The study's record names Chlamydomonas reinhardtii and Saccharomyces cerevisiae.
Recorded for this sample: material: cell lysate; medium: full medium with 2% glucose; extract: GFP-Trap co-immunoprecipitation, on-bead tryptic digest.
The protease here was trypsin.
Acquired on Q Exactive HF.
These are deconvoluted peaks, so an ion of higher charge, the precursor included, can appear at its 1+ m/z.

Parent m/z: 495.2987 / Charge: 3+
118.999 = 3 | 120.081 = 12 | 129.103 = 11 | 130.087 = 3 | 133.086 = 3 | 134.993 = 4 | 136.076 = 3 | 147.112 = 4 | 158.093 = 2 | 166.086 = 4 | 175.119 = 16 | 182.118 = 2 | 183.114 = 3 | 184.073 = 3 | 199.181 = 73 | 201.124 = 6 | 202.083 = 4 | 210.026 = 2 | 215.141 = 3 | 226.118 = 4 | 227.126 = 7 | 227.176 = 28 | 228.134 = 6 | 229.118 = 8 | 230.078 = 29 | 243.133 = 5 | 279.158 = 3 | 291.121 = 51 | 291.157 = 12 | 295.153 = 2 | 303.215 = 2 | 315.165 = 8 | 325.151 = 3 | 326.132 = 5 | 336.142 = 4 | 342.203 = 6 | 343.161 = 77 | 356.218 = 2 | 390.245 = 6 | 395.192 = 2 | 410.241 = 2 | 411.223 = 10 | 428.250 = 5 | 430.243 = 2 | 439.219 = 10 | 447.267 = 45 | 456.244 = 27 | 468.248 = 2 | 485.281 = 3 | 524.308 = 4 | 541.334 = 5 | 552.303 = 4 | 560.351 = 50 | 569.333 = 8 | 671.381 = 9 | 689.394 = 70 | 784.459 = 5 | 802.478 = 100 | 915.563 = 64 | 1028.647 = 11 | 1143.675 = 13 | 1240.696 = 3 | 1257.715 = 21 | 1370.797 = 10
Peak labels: 175.119 -> y_1; 303.215 -> y_2; 390.245 -> y_3; 447.267 -> y_4; 560.351 -> y_5; 689.394 -> y_6; 802.478 -> y_7; 915.563 -> y_8; 1028.647 -> y_9; 1143.675 -> y_10; 1257.715 -> y_11; 1370.797 -> y_12; 227.176 -> b_2; 456.244 -> b_4; 569.333 -> b_5; 158.093 -> y_1-NH3; 430.243 -> y_4-NH3; 671.381 -> y_6-H2O; 1240.696 -> y_11-NH3; 439.219 -> b_4-NH3; 552.303 -> b_5-NH3; 199.181 -> a_2; 428.250 -> a_4; 541.334 -> a_5; 201.124 -> internal-DL-CO; 202.083 -> internal-ND-CO; 215.141 -> internal-LE-CO; 228.134 -> internal-LN; 229.118 -> internal-DL; 230.078 -> internal-ND; 243.133 -> internal-LE; 342.203 -> internal-DLL; 343.161 -> internal-LND; 356.218 -> internal-LLE
Match: ILNDLLLEIGSKR 99%
Monoisotopic mass: 1482.8770 Da
Backbone bonds with an ion: 12 of 12
Protein match: Protein DOP1 (DOP1, Q03921)
Taxon: Saccharomyces cerevisiae
Observed mass: 1482.874 Da
Order not shown by the fragments: none